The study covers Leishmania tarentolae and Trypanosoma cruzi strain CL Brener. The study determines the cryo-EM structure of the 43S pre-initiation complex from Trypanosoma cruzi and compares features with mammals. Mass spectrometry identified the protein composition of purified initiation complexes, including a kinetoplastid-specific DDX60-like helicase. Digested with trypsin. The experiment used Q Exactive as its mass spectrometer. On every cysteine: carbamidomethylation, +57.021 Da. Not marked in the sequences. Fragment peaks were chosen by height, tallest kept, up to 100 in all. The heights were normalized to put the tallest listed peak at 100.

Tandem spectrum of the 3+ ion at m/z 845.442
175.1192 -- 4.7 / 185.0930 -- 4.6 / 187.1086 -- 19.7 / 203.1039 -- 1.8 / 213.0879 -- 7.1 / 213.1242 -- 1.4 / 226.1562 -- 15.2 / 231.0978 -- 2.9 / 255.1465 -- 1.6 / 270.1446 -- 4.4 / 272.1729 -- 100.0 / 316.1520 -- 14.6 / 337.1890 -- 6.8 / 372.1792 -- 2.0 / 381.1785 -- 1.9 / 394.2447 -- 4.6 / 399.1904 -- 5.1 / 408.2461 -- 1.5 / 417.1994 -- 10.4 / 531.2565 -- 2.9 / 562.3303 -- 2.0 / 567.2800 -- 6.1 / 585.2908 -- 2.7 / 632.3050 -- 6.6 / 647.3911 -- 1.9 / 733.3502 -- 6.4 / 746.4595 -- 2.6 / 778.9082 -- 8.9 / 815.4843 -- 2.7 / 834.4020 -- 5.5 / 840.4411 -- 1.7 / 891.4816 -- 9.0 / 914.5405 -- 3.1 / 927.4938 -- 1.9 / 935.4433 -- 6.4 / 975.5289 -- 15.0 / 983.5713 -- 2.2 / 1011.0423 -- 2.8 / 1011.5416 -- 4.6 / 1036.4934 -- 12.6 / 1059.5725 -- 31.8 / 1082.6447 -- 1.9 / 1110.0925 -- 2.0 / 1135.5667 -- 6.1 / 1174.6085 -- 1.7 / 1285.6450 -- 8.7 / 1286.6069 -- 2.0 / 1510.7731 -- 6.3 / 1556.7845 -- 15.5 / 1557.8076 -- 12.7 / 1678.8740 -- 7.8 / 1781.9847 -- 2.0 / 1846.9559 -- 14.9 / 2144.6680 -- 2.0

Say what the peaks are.
175.1192 [y(1)]; 272.1729 [y(2)]; 531.2565 [y(5)]; 632.3050 [y(6)]; 733.3502 [y(7)]; 834.4020 [y(8)]; 935.4433 [y(9)]; 1036.4934 [y(10)]; 1135.5667 [y(11)]; 1556.7845 [y(15)]; 778.9082 [y(15)^2+]; 891.4816 [y(17)^2+]; 975.5289 [y(19)^2+]; 1011.0423 [y(20)^2+]; 1059.5725 [y(21)^2+]; 1110.0925 [y(22)^2+]; 1174.6085 [y(23)^2+]; 187.1086 [b(2)]; 316.1520 [b(3)]; 417.1994 [b(4)]; 585.2908 [b(6)]; 255.1465 [y(2)-17]; 399.1904 [b(4)-18]; 567.2800 [b(6)-18]; 185.0930 [internal DP-28]; 203.1039 [internal TT]; 213.0879 [internal DP]; 226.1562 [internal PK]; 231.0978 [internal ET]; 270.1446 [internal TPA]; 337.1890 [internal PAPA]; 394.2447 [internal PAPK]; 647.3911 [internal PKPPQV]; 1011.5416 [y(20)^2+ iso1]

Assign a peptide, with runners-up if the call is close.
{"SVETPAPAPKPPQVVTTTTTGSDPR": "99%"}

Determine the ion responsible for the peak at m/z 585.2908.
Peak at m/z 585.2908, assigned b(6): the first 6 residues (SVETPA), charge 1+.

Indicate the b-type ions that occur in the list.
b2, b3, b4 and b6.

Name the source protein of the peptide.
dihydrolipoyllysine-residue succinyltransferase (Tc00.1047053506025.60, Q4D1R9, Trypanosoma cruzi), residues 149 to 173.